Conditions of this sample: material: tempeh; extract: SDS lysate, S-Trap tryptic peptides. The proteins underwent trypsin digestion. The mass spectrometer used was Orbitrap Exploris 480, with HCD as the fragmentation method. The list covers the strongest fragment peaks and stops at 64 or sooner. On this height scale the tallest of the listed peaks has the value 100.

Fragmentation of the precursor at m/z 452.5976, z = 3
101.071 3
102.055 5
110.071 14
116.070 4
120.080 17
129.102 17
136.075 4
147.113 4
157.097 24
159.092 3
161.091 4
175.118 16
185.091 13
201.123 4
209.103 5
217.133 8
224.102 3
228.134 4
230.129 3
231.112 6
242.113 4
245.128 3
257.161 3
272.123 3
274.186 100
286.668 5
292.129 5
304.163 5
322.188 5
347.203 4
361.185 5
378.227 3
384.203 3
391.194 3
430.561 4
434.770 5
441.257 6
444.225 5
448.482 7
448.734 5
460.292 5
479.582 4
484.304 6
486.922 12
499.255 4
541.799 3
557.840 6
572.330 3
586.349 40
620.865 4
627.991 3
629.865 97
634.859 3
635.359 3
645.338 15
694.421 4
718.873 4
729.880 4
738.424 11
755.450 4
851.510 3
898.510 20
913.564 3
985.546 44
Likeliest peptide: PSGFVLPIRDVR
Conf.: 99%
Monoisotopic mass: 1354.7721 Da; Mass error: -0.8 ppm; Matched intensity: 58%
Fragment annotation:
175.118,y1
274.186,y2
755.450,y6
378.227,y6^2+
434.770,y7^2+
484.304,y8^2+
557.840,y9^2+
586.349,y10^2+
629.865,y11^2+
185.091,b2
242.113,b3
541.799,b10^2+
257.161,y2-17
738.424,y6-17
851.510,y7-17
620.865,y11-18^2+
224.102,b3-18
157.097,a2
292.129,int(SGF)
304.163,int(GFV)
391.194,int(SGFV)
120.080,immonium F